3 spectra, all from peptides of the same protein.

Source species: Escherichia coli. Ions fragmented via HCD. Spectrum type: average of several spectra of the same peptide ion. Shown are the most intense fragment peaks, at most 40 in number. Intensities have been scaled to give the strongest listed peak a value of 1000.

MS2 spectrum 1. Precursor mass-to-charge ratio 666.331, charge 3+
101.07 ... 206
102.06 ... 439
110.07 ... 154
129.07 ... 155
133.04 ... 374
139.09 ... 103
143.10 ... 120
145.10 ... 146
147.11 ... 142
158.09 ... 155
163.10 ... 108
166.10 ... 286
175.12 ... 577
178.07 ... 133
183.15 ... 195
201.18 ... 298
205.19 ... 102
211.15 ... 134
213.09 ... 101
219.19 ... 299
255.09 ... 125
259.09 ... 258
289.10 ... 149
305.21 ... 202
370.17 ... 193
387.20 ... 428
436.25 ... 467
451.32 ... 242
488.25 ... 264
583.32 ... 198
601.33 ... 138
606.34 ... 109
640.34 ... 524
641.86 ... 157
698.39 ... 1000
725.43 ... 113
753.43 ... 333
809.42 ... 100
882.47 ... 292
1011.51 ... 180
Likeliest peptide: (itraq8)-MFGLEEC(cam)QPLTPDR
ID confidence: firm
Interpreted peaks:
101.07 ... 206 [immonium Q]
102.06 ... 439 [immonium E]
110.07 ... 154 [unknown]
129.07 ... 155 [unknown]
133.04 ... 374 [immonium C(cam)]
139.09 ... 103 [unknown]
143.10 ... 120 [unknown]
145.10 ... 146 [unknown]
147.11 ... 142 [unknown]
158.09 ... 155 [y1-NH3]
163.10 ... 108 [unknown]
166.10 ... 286 [unknown]
175.12 ... 577 [y1]
178.07 ... 133 [unknown]
183.15 ... 195 [PL-CO internal]
201.18 ... 298 [unknown]
205.19 ... 102 [unknown]
211.15 ... 134 [PL internal]
213.09 ... 101 [PD internal]
219.19 ... 299 [unknown]
255.09 ... 125 [unknown]
259.09 ... 258 [EE internal]
289.10 ... 149 [C(cam)Q internal]
305.21 ... 202 [cleaved tag]
370.17 ... 193 [y3-NH3]
387.20 ... 428 [y3]
436.25 ... 467 [b1]
451.32 ... 242 [unknown]
488.25 ... 264 [y4]
583.32 ... 198 [b2]
601.33 ... 138 [y5]
606.34 ... 109 [unknown]
640.34 ... 524 [b3]
641.86 ... 157 [unknown]
698.39 ... 1000 [y6]
725.43 ... 113 [a4]
753.43 ... 333 [b4]
809.42 ... 100 [y7-NH3]
882.47 ... 292 [b5]
1011.51 ... 180 [b6]

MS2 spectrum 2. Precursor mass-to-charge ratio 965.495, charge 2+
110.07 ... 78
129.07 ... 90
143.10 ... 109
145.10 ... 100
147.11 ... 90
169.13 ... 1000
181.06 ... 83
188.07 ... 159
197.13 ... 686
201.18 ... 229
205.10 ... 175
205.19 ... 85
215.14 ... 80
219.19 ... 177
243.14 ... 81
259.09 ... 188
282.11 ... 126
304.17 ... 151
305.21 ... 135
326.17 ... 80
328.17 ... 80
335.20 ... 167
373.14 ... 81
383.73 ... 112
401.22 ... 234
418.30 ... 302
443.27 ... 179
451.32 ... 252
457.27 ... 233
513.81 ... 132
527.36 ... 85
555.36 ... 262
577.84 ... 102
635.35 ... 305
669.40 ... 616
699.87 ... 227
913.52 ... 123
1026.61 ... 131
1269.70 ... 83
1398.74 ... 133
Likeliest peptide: (itraq8)-LHNPFLQDEMPVW
ID confidence: firm
Interpreted peaks:
110.07 ... 78 [immonium H]
129.07 ... 90 [unknown]
143.10 ... 109 [unknown]
145.10 ... 100 [unknown]
147.11 ... 90 [unknown]
169.13 ... 1000 [PV-CO internal]
181.06 ... 83 [unknown]
188.07 ... 159 [unknown]
197.13 ... 686 [PV internal]
201.18 ... 229 [unknown]
205.10 ... 175 [y1]
205.19 ... 85 [unknown]
215.14 ... 80 [unknown]
219.19 ... 177 [unknown]
243.14 ... 81 [unknown]
259.09 ... 188 [unknown]
282.11 ... 126 [unknown]
304.17 ... 151 [y2]
305.21 ... 135 [cleaved tag]
326.17 ... 80 [unknown]
328.17 ... 80 [MPV internal]
335.20 ... 167 [unknown]
373.14 ... 81 [QDE internal]
383.73 ... 112 [unknown]
401.22 ... 234 [y3]
418.30 ... 302 [b1]
443.27 ... 179 [unknown]
451.32 ... 252 [unknown]
457.27 ... 233 [unknown]
513.81 ... 132 [b6(2+)]
527.36 ... 85 [a2]
555.36 ... 262 [b2]
577.84 ... 102 [b7(2+)]
635.35 ... 305 [b8(2+)]
669.40 ... 616 [b3]
699.87 ... 227 [b9(2+)]
913.52 ... 123 [b5]
1026.61 ... 131 [b6]
1269.70 ... 83 [b8]
1398.74 ... 133 [b9]

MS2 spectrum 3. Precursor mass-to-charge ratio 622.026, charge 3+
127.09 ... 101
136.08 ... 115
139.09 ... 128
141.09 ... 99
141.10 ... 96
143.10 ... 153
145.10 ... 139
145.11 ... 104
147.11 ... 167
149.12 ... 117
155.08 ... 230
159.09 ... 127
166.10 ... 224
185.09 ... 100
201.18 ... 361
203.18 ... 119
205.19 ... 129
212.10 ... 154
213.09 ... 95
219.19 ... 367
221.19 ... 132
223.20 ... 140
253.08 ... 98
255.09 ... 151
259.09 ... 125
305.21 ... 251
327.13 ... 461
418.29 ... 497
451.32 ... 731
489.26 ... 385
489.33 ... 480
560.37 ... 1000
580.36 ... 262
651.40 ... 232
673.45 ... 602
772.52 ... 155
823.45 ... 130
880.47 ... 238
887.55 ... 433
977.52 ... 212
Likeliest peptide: (itraq8)-LAALVDPGGDAEK(itraq8)
ID confidence: firm
Interpreted peaks:
127.09 ... 101 [PG-CO internal]
136.08 ... 115 [unknown]
139.09 ... 128 [unknown]
141.09 ... 99 [unknown]
141.10 ... 96 [unknown]
143.10 ... 153 [unknown]
145.10 ... 139 [unknown]
145.11 ... 104 [unknown]
147.11 ... 167 [unknown]
149.12 ... 117 [unknown]
155.08 ... 230 [PG internal]
159.09 ... 127 [unknown]
166.10 ... 224 [unknown]
185.09 ... 100 [DP-CO internal]
201.18 ... 361 [unknown]
203.18 ... 119 [unknown]
205.19 ... 129 [unknown]
212.10 ... 154 [PGG internal]
213.09 ... 95 [DP internal]
219.19 ... 367 [unknown]
221.19 ... 132 [unknown]
223.20 ... 140 [unknown]
253.08 ... 98 [unknown]
255.09 ... 151 [unknown]
259.09 ... 125 [unknown]
305.21 ... 251 [cleaved tag]
327.13 ... 461 [DPGG internal]
418.29 ... 497 [b1]
451.32 ... 731 [y1]
489.26 ... 385 [y7(2+)]
489.33 ... 480 [b2]
560.37 ... 1000 [b3]
580.36 ... 262 [y2]
651.40 ... 232 [y3]
673.45 ... 602 [b4]
772.52 ... 155 [b5]
823.45 ... 130 [y5]
880.47 ... 238 [y6]
887.55 ... 433 [b6]
977.52 ... 212 [y7]

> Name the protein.
Hydroxyacylglutathione hydrolase GloC (gloC, P75849).

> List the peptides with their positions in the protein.
LAALVDPGGDAEK (25-37), MFGLEECQPLTPDR (96-109), LHNPFLQDEMPVW (203-215).

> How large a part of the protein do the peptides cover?
40 of 215 residues, which is 19%.